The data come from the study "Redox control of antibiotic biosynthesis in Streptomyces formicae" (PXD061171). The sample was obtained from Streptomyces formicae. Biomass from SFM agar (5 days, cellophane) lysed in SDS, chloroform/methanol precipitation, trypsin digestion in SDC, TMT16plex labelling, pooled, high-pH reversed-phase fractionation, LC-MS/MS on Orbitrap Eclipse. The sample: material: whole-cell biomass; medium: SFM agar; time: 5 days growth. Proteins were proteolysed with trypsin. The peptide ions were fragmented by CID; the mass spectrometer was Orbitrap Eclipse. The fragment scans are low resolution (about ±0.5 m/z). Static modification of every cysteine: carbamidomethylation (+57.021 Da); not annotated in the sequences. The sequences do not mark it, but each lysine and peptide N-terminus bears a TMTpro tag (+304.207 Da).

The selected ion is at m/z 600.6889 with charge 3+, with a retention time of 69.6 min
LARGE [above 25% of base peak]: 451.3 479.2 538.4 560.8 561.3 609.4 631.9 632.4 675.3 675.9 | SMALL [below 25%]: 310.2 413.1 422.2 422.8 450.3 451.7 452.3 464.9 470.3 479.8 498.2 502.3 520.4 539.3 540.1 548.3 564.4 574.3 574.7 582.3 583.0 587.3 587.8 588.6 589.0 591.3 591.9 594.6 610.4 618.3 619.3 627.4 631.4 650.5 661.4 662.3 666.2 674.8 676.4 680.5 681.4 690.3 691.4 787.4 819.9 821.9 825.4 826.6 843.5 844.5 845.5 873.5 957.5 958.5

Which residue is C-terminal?
K = lysine.

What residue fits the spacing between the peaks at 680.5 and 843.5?
The spacing comes out at 163.0. That corresponds to tyrosine (Y), residue mass 163.1.

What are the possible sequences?
GSAPGLGLYAASK
Confidence: 0.99

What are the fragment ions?
mz,ion
422.8,b7²⁺
451.3,y1
479.2,b8²⁺ or y6²⁺
502.3,b3-H2O
538.4,y2
539.3,y2 M+1
560.8,b9²⁺
587.3,b10-H2O²⁺
591.3,y3-H2O
609.4,y3
610.4,y3 M+1
631.9,b11²⁺
675.3,b12²⁺
680.5,y4
681.4,y4 M+1
787.4,b6
843.5,y5
844.5,b7
845.5,b7 M+1
957.5,b8
958.5,b8 M+1

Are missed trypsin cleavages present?
No, none.

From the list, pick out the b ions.
b6, b7, b8, b9, b11 and b12.

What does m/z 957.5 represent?
The peak at m/z 957.5 is the ion b8, which here means the first 8 residues (GSAPGLGL), charge 1+.